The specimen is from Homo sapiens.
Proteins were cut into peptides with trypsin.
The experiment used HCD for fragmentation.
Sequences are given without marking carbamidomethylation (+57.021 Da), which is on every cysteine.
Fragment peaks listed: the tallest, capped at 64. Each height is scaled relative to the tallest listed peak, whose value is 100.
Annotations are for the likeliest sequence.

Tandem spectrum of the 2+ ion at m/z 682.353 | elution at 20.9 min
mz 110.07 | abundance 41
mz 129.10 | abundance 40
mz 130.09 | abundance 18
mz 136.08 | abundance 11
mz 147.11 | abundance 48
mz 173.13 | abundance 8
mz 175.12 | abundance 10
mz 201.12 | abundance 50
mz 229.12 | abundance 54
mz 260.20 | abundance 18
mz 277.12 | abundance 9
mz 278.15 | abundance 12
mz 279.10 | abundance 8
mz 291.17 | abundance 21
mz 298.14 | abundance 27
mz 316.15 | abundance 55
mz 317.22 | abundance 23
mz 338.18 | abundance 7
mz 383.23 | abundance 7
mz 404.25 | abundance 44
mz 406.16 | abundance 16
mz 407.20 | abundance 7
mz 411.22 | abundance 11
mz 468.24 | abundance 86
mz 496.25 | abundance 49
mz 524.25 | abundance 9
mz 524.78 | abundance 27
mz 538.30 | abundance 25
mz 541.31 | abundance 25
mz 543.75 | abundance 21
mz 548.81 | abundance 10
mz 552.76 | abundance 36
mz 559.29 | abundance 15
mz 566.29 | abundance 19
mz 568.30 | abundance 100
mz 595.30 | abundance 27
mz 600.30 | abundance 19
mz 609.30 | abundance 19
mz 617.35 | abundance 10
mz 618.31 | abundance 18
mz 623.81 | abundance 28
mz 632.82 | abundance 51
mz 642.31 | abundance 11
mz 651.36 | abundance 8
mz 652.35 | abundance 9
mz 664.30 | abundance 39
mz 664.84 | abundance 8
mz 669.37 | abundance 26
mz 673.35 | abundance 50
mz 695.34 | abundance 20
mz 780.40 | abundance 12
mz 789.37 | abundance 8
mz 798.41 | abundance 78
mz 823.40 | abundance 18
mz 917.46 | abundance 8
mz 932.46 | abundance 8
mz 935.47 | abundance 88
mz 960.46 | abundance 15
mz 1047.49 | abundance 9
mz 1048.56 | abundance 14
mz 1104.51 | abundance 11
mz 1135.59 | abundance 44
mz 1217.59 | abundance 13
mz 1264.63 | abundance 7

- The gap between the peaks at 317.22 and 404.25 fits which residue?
  The observed gap, 87.03, agrees with the residue mass of serine (S), 87.03.

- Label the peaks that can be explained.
  147.11	y1 +K
260.20	y2 +L
317.22	y3 +G
404.25	y4 +S
541.31	y5 +H
669.37	y6 +Q
798.41	y7 +E
935.47	y8 +H
468.24	y8 2+
1048.56	y9 +L
524.78	y9 2+
1135.59	y10 +S
568.30	y10 2+
1264.63	y11 +E
632.82	y11 2+
229.12	b2 +VE
316.15	b3 +S
566.29	b5 +LH
695.34	b6 +E
823.40	b7 +Q
960.46	b8 +H
1047.49	b9 +S
524.25	b9 2+
1104.51	b10 +G
552.76	b10 2+
1217.59	b11 +L
609.30	b11 2+
129.10	y1-H2O
130.09	y1-NH3
651.36	y6-H2O
780.40	y7-H2O
917.46	y8-H2O
559.29	y10-H2O 2+
623.81	y11-H2O 2+
298.14	b3-H2O
411.22	b4-H2O
543.75	b10-H2O 2+
201.12	a2
538.30	a5
932.46	a8
673.35	precursor-H2O 2+
338.18	internal SLH
110.07	H immonium

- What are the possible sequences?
  VESLHEQHSGLK (99%)

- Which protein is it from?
  Tyrosine-protein phosphatase non-receptor type 3 (PTPN3, P26045), residues 188 to 199.

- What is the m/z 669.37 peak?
  Identity of m/z 669.37: y6 - the last 6 residues (QHSGLK), charge 1+.